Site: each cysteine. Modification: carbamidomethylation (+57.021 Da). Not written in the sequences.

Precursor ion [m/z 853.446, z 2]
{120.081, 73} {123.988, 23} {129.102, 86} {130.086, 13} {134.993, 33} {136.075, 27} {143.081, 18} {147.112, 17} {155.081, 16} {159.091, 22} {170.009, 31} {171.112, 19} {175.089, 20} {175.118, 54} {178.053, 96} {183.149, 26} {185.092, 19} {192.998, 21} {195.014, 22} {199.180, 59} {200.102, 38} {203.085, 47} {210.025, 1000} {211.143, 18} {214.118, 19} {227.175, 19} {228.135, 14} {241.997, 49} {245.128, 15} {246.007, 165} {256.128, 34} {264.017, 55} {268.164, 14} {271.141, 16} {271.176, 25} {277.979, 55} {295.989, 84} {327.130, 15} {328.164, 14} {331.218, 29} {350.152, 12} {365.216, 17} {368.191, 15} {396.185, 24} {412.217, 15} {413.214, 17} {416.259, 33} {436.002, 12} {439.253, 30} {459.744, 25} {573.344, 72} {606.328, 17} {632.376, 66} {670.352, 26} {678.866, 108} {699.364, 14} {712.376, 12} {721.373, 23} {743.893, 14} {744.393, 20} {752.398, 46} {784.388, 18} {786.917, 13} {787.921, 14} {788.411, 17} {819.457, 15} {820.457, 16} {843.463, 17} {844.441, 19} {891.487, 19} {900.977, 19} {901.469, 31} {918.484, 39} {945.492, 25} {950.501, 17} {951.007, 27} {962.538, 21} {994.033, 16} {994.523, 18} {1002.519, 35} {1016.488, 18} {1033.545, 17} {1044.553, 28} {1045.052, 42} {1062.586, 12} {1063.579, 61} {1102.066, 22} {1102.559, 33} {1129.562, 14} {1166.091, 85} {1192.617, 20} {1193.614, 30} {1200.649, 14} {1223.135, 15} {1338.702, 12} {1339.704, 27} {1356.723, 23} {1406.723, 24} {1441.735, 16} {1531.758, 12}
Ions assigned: 175.12 -> y1; 331.22 -> y2; 573.34 -> y4; 918.48 -> y7; 459.74 -> y7++; 1356.72 -> y11; 678.87 -> y11++; 752.40 -> y12++; 787.92 -> y13++; 203.09 -> b2; 350.15 -> b3; 1531.76 -> b13; 1016.49 -> y8-NH3; 1129.56 -> y9-NH3; 1338.70 -> y11-H2O; 1339.70 -> y11-NH3; 743.89 -> y12-NH3++; 175.09 -> a2; 120.08 -> imm. F; 744.39 -> y12-NH3++ isotope
Shortlist: {"MAFPLLDMVDLERR": "99%"}
PTMs: none
Intensity explained: 17%
Cleavages seen: 7 of 13
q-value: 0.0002
Protein: Haloacid dehalogenase-like hydrolase domain-containing 5 (HDHD5, Q9BXW7)
Residues: 162-175
Precursor neutral mass: 1704.877 Da
Residues whose order the peaks leave open: P4-D7, M8-D10, L11-E12
Probable co-eluting peptide: AAGVNVEPFWPGLFAK [z=2] - 143.08 -> b2; 147.11 -> y1; 200.10 -> b3; 365.22 -> y3; 413.21 -> b5; 632.38 -> y6

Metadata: Organisms in this study: Homo sapiens and Mus musculus. The digestion used trypsin. Instrument used: Q Exactive.